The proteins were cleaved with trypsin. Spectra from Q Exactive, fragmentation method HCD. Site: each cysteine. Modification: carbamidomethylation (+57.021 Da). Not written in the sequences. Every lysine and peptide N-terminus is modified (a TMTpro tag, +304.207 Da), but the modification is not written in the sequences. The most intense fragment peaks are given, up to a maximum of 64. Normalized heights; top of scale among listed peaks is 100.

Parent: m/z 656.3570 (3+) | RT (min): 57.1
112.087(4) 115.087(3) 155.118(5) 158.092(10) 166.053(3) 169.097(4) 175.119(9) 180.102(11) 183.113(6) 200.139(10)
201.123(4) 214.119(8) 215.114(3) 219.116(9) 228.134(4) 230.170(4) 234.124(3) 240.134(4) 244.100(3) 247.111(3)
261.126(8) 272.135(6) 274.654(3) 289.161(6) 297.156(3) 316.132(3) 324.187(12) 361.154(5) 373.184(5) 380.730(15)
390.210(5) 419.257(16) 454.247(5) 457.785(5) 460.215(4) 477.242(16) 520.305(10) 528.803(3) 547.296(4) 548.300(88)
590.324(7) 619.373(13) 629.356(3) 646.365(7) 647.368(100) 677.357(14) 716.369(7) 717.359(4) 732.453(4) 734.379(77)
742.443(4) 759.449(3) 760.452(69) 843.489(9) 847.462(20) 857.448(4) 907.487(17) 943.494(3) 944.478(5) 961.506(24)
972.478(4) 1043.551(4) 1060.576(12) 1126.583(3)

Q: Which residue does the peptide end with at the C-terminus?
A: R, that is, arginine.

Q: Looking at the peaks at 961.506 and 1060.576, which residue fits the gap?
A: The separation is 99.070, consistent with valine (V) at residue mass 99.068.

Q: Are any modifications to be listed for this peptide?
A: Yes; oxidation on M5.

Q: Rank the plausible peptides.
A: NEVLM[Oxidation]VNIGSLSTGGR
Confidence in the match: confident

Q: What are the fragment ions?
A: b3 at 647.368, b2 at 548.300, y8 at 734.379, b4 at 760.452, y10 at 961.506, y9 at 847.462, b5 at 907.487, b1 at 419.257, y5 at 477.242, y7 at 677.357, a3 at 619.373, y11 at 1060.576, internal NI-CO at 200.139, a2 at 520.305, y1-NH3 at 158.092, internal M[Oxidation]V-CO at 219.116, y1 at 175.119, b5-CH4SO at 843.489, internal VN at 214.119, internal LM[Oxidation] at 261.126, y6 at 590.324, y8-H2O at 716.369, y3 at 289.161, y3-NH3 at 272.135, internal SL-H2O at 183.113, y4 at 390.210, y4-NH3 at 373.184, y10-NH3 at 944.478, internal M[Oxidation]VN at 361.154, internal NI at 228.134, y11-NH3 at 1043.551, y5-NH3 at 460.215, immonium R-NH3 at 112.087, a4 at 732.453, internal SL at 201.123, b4-H2O at 742.443, internal M[Oxidation]V at 247.111, y2-NH3 at 215.114, y10-H2O at 943.494, b3-H2O at 629.356